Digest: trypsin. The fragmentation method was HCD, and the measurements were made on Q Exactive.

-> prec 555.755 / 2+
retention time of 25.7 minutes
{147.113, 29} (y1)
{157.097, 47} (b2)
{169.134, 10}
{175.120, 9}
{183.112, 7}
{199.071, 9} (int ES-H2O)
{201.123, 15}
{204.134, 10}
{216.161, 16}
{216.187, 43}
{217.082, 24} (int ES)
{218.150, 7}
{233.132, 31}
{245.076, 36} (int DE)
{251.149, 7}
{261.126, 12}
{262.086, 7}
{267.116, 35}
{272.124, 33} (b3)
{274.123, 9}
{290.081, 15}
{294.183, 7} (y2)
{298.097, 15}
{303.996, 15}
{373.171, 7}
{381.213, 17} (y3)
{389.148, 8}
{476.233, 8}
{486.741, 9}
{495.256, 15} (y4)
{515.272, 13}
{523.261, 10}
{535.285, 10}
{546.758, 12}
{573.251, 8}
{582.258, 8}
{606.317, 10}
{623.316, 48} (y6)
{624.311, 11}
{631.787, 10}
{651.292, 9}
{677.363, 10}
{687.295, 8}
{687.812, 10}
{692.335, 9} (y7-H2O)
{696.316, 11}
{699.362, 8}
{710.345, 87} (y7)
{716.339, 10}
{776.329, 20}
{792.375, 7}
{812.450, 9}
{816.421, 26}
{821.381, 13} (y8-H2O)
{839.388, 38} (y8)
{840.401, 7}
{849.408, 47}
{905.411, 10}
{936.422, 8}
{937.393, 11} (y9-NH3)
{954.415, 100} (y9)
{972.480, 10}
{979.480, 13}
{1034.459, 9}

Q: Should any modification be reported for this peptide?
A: No, there is none to report.

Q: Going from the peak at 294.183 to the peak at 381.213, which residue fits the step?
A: Here the gap is 87.030, a match for serine (S) with its residue mass of 87.032.

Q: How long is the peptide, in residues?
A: Peptide length = 11 residues.

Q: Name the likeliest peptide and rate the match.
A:
  GVDESGANSFK 0.99